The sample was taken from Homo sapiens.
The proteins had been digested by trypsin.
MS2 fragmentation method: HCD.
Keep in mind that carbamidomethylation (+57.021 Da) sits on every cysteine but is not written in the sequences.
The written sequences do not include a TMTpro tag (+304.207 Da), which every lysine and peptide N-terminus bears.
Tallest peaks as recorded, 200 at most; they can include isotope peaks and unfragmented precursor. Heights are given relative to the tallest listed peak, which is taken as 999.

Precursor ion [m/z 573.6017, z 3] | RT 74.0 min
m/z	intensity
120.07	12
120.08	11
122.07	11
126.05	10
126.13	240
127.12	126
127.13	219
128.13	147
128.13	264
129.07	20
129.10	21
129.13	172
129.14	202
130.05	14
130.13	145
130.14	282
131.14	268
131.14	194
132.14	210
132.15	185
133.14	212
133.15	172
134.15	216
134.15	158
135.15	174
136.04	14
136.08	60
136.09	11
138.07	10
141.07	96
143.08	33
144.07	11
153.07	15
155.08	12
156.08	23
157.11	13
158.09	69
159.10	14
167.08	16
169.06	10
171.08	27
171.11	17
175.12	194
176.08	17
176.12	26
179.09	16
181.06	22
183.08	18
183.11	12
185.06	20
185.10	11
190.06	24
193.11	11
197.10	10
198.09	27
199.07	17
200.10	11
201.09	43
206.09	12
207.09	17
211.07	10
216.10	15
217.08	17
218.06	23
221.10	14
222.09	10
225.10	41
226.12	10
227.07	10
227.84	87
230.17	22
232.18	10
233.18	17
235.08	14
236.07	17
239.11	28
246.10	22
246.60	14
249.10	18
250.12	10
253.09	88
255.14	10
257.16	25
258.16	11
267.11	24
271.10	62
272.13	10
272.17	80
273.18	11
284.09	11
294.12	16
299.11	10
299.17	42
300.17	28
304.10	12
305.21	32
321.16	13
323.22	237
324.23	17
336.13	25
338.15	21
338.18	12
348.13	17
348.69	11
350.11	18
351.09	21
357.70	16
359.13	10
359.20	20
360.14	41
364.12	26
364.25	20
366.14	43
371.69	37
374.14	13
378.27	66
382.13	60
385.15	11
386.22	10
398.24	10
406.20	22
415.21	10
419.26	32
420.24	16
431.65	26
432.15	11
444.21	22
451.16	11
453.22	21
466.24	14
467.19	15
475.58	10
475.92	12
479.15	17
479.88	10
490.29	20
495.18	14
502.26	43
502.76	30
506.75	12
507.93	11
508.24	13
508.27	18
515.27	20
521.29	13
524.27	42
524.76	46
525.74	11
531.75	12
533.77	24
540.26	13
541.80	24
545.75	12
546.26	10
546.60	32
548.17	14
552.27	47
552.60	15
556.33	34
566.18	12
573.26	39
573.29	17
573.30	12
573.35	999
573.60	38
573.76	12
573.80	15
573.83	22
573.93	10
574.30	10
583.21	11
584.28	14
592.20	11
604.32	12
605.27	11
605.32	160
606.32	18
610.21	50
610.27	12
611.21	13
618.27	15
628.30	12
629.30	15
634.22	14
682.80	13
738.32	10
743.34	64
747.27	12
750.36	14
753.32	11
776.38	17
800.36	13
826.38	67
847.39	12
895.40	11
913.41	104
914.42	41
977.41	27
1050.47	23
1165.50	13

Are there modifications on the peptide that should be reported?
Yes, the peptide bears oxidation on M6.

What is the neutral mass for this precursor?
By the relation M = (m/z − 1.00728) × 3, M is 1717.783 Da.

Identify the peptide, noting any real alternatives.
NADHSM[Oxidation]NYQYR (very strong)

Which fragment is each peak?
130.14 [reporter] | 131.14 [reporter] | 128.13 [reporter] | 126.13 [reporter] | 127.13 [reporter] | 134.15 [reporter] | 133.14 [reporter] | 132.14 [reporter] | 129.14 [reporter] | 175.12 [y1] | 131.14 [reporter] | 132.15 [reporter] | 135.15 [reporter] | 129.13 [reporter] | 133.15 [reporter] | 605.32 [b3] | 134.15 [reporter] | 128.13 [reporter] | 130.13 [reporter] | 127.12 [reporter] | 913.41 [y7-CH4SO] | 158.09 [y1-NH3] | 826.38 [y6-CH4SO] | 743.34 [y5] | 136.08 [imm. Y] | 552.27 [precursor-CH4SO+++] | 914.42 [y7-CH4SO iso1] | 573.60 [precursor+++] | 371.69 [b4++] | 305.21 [cleaved tag] | 419.26 [b1] | 977.41 [y7] | 176.12 [y1 iso1] | 1050.47 [y8-CH4SO] | 406.20 [b5-H2O++] | 490.29 [b2] | 606.32 [b3 iso1] | 629.30 [y4] | 552.60 [precursor-CH4SO+++ iso1] | 618.27 [b8-H2O++] | 159.10 [y1-NH3 iso1] | 466.24 [y3] | 321.16 [y2-NH3] | 682.80 [b9-NH3++] | 157.11 [y1-H2O] | 1165.50 [y9-CH4SO] | 338.18 [y2] | 545.75 [b7++] | 415.21 [b5++]

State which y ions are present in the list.
y1, y2, y3, y4, y5 and y7.

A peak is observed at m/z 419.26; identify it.
m/z 419.26 = b1; the first residue (N), charge 1+.

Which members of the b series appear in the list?
b1, b2, b3, b4, b5 and b7.